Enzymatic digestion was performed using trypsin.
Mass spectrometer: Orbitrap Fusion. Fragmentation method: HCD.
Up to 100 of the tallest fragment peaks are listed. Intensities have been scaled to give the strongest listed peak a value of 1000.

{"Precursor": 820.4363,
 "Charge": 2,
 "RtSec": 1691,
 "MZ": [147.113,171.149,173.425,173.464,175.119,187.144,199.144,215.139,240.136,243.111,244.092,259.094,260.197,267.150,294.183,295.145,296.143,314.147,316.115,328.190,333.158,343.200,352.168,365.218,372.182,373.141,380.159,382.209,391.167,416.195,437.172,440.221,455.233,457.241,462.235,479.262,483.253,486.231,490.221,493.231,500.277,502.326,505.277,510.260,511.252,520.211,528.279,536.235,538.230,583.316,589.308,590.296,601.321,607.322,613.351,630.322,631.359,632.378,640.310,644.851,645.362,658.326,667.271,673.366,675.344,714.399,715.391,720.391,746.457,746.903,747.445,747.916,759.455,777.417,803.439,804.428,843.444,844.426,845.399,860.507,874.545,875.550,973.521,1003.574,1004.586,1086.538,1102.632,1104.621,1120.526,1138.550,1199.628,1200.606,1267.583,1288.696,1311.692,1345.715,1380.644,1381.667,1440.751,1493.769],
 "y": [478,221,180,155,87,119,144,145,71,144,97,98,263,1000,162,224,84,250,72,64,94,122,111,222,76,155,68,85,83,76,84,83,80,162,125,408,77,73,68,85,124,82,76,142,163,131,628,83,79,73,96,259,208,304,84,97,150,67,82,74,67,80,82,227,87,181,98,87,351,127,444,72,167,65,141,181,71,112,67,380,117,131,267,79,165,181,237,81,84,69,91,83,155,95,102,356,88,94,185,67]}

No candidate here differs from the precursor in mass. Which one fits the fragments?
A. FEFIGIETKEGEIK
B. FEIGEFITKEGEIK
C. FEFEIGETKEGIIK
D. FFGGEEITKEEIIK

D (FFGGEEITKEEIIK).

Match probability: 99%
Peak identities: 147.113 (y1) | 260.197 (y2) | 502.326 (y4) | 631.359 (y5) | 759.455 (y6) | 860.507 (y7) | 1102.632 (y9) | 1288.696 (y11) | 644.851 (y11 2+) | 1345.715 (y12) | 673.366 (y12 2+) | 746.903 (y13 2+) | 295.145 (b2) | 352.168 (b3) | 538.230 (b5) | 667.271 (b6) | 1138.550 (b10) | 1267.583 (b11) | 1380.644 (b12) | 1493.769 (b13) | 613.351 (y5-H2O) | 520.211 (b5-H2O) | 1120.526 (b10-H2O) | 267.150 (a2) | 244.092 (internal-GGE) | 316.115 (internal-GEE)